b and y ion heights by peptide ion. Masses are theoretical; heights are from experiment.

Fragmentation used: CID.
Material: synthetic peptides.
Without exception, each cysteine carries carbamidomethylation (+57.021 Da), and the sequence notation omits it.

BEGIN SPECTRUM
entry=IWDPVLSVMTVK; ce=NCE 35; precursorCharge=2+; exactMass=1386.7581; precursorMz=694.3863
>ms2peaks
300.171 : 26 <b2>; 347.229 : 2 <y3>
415.198 : 37 <b3>; 478.269 : 4 <y4>
487.291 : 4 <y9 2+>; 544.805 : 13 <y10 2+>
577.338 : 4 <y5>; 611.319 : 4 <b5>
637.844 : 5 <y11 2+>; 664.370 : 13 <y6>
724.403 : 7 <b6>; 777.454 : 7 <y7>
811.435 : 3 <b7>; 876.522 : 2 <y8>
910.503 : 2 <b8>; 973.575 : 85 <y9>
1041.544 : 2 <b9>; 1088.602 : 100 <y10>
1241.660 : 1 <b11>; 1274.681 : 3 <y11>
END SPECTRUM

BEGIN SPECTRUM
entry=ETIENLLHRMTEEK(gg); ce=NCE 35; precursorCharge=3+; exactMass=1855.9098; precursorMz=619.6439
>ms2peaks
231.098 : 4 <b2>; 260.124 : 2 <y3 2+>
261.156 : 53 <y1>; 344.182 : 2 <b3>
376.168 : 3 <y5 2+>; 390.198 : 13 <y2>
454.219 : 11 <y6 2+>; 473.224 : 5 <b4>
475.751 : 2 <b8 2+>; 519.241 : 10 <y3>
522.748 : 24 <y7 2+>; 553.801 : 9 <b9 2+>
579.290 : 26 <y8 2+>; 587.267 : 10 <b5>
635.832 : 13 <y9 2+>; 669.845 : 8 <b11 2+>
692.854 : 41 <y10 2+>; 700.351 : 13 <b6>
734.367 : 38 <b12 2+>; 751.329 : 6 <y5>
757.375 : 49 <y11 2+>; 798.888 : 100 <b13 2+>
813.917 : 97 <y12 2+>; 864.441 : 8 <y13 2+>
907.430 : 2 <y6>; 950.494 : 2 <b8>
END SPECTRUM

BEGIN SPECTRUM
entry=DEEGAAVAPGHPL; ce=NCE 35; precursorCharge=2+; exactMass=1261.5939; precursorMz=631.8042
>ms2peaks
229.155 : 1 <y2>; 245.077 : 1 <b2>
374.119 : 2 <b3>; 423.235 : 1 <y4>
502.178 : 7 <b5>; 509.769 : 4 <y11 2+>
520.288 : 100 <y5>; 566.257 : 4 <b12 2+>
573.215 : 14 <b6>; 574.291 : 5 <y12 2+>
591.325 : 75 <y6>; 672.284 : 48 <b7>
690.393 : 22 <y7>; 743.321 : 81 <b8>
761.430 : 17 <y8>; 832.468 : 2 <y9>
889.489 : 4 <y10>; 1034.454 : 2 <b11>
END SPECTRUM

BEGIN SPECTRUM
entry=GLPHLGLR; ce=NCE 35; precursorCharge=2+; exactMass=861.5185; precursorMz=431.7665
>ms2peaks
171.113 : 1 <b2>; 298.187 : 2 <y5 2+>
345.224 : 3 <y3>; 346.714 : 100 <y6 2+>
458.309 : 5 <y4>; 518.309 : 2 <b5>
595.367 : 2 <y5>; 692.420 : 11 <y6>
END SPECTRUM

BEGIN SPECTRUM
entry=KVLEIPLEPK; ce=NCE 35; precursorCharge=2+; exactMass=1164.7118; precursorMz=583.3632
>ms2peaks
228.171 : 8 <b2>; 244.166 : 63 <y2>
341.255 : 10 <b3>; 373.208 : 4 <y3>
470.297 : 12 <b4>; 486.292 : 3 <y4>
519.316 : 2 <y9 2+>; 680.434 : 2 <b6>
696.429 : 37 <y6>; 793.518 : 6 <b7>
825.472 : 33 <y7>; 922.561 : 80 <b8>
938.556 : 100 <y8>; 1019.614 : 1 <b9>
1037.624 : 58 <y9>
END SPECTRUM

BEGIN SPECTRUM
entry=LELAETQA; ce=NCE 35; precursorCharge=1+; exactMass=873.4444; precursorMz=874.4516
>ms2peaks
319.161 : 2 <y3>; 356.218 : 2 <b3>
427.255 : 3 <b4>; 448.204 : 4 <y4>
519.241 : 4 <y5>; 556.298 : 18 <b5>
632.325 : 13 <y6>; 657.345 : 29 <b6>
761.368 : 2 <y7>; 785.404 : 100 <b7>
END SPECTRUM

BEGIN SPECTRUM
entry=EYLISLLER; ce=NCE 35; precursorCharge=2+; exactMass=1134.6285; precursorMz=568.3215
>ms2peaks
175.119 : 1 <y1>; 293.113 : 6 <b2>
304.162 : 10 <y2>; 365.727 : 2 <y6 2+>
406.197 : 10 <b3>; 417.246 : 100 <y3>
422.269 : 4 <y7 2+>; 519.281 : 9 <b4>
530.330 : 23 <y4>; 606.313 : 5 <b5>
617.362 : 77 <y5>; 719.397 : 7 <b6>
730.446 : 30 <y6>; 832.482 : 2 <b7>
843.530 : 14 <y7>; 961.524 : 1 <b8>
END SPECTRUM

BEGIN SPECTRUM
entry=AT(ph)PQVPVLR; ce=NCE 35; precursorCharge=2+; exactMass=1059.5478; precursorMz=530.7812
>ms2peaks
175.119 : 1 <y1>; 253.058 : 4 <b2>
288.203 : 1 <y2>; 404.756 : 100 <y7 2+>
478.170 : 4 <b4>; 484.324 : 39 <y4>
577.238 : 13 <b5>; 583.393 : 6 <y5>
711.451 : 1 <y6>; 808.504 : 11 <y7>
END SPECTRUM

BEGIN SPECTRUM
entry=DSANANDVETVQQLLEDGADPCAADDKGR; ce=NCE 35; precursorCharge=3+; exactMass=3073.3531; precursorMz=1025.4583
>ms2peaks
360.235 : 5 <y3>; 388.146 : 4 <b4>
446.701 : 1 <y8 2+>; 459.183 : 10 <b5>
475.262 : 5 <y4>; 495.227 : 34 <y9 2+>
552.741 : 10 <y10 2+>; 573.226 : 3 <b6>
588.259 : 2 <y11 2+>; 590.289 : 4 <y5>
616.770 : 11 <y12 2+>; 661.326 : 5 <y6>
674.283 : 8 <y13 2+>; 688.253 : 4 <b7>
732.363 : 6 <y7>; 738.805 : 17 <y14 2+>
787.322 : 8 <b8>; 795.347 : 17 <y15 2+>
851.889 : 12 <y16 2+>; 892.394 : 2 <y8>
916.364 : 14 <b9>; 979.947 : 35 <y18 2+>
989.447 : 34 <y9>; 1029.481 : 1 <y19 2+>
1080.005 : 51 <y20 2+>; 1104.474 : 2 <y10>
1116.480 : 4 <b11>; 1144.527 : 100 <y21 2+>
1175.511 : 3 <y11>; 1194.061 : 41 <y22 2+>
1232.532 : 10 <y12>; 1244.539 : 3 <b12>
1251.574 : 47 <y23 2+>; 1308.596 : 96 <y24 2+>
1344.114 : 47 <y25 2+>; 1347.559 : 3 <y13>
1372.598 : 2 <b13>; 1401.136 : 26 <y26 2+>
1436.654 : 4 <y27 2+>; 1450.628 : 2 <b28 2+>
1476.602 : 1 <y14>; 1485.682 : 6 <b14>
1598.766 : 2 <b15>; 1842.835 : 1 <b17>
END SPECTRUM

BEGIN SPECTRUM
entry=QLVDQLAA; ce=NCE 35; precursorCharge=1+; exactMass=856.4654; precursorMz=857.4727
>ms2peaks
341.218 : 2 <b3>; 402.235 : 2 <y4>
456.245 : 11 <b4>; 517.262 : 7 <y5>
584.304 : 19 <b5>; 616.330 : 7 <y6>
697.388 : 95 <b6>; 729.414 : 2 <y7>
768.425 : 100 <b7>
END SPECTRUM

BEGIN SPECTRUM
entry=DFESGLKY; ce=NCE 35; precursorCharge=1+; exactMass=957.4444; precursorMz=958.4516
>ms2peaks
310.176 : 23 <y2>; 392.145 : 8 <b3>
423.260 : 7 <y3>; 479.177 : 4 <b4>
480.282 : 14 <y4>; 536.199 : 36 <b5>
567.314 : 58 <y5>; 649.283 : 100 <b6>
696.356 : 18 <y6>; 777.378 : 20 <b7>
843.425 : 94 <y7>
END SPECTRUM

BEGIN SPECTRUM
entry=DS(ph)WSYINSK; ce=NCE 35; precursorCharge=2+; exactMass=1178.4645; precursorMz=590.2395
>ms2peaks
231.140 : 2 <y4 2+>; 234.145 : 19 <y2>
283.033 : 10 <b2>; 312.671 : 6 <y5 2+>
348.188 : 61 <y3>; 449.227 : 12 <y7 2+>
461.272 : 70 <y4>; 469.112 : 20 <b3>
532.726 : 100 <y8 2+>; 556.144 : 12 <b4>
624.335 : 48 <y5>; 711.367 : 74 <y6>
719.207 : 5 <b5>; 832.291 : 8 <b6>
897.446 : 19 <y7>; 946.334 : 7 <b7>
1033.366 : 16 <b8>
END SPECTRUM

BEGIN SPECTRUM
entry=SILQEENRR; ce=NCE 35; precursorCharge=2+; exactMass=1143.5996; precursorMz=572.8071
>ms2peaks
175.119 : 34 <y1>; 201.123 : 42 <b2>
287.656 : 10 <y4 2+>; 314.207 : 27 <b3>
331.220 : 12 <y2>; 352.178 : 10 <y5 2+>
416.207 : 16 <y6 2+>; 442.266 : 15 <b4>
445.263 : 75 <y3>; 472.749 : 83 <y7 2+>
485.751 : 3 <b8 2+>; 529.291 : 16 <y8 2+>
700.351 : 11 <b6>; 703.348 : 15 <y5>
814.394 : 100 <b7>; 831.407 : 9 <y6>
944.491 : 8 <y7>; 970.495 : 61 <b8>
END SPECTRUM

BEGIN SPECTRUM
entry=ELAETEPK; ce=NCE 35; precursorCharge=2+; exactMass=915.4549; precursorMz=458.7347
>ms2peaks
147.113 : 3 <y1>; 243.134 : 6 <b2>
244.166 : 46 <y2>; 302.153 : 7 <y5 2+>
314.171 : 2 <b3>; 337.671 : 24 <y6 2+>
373.208 : 52 <y3>; 394.213 : 2 <y7 2+>
443.214 : 4 <b4>; 474.256 : 100 <y4>
544.261 : 1 <b5>; 603.298 : 40 <y5>
673.304 : 3 <b6>; 674.336 : 33 <y6>
770.357 : 2 <b7>; 787.420 : 1 <y7>
END SPECTRUM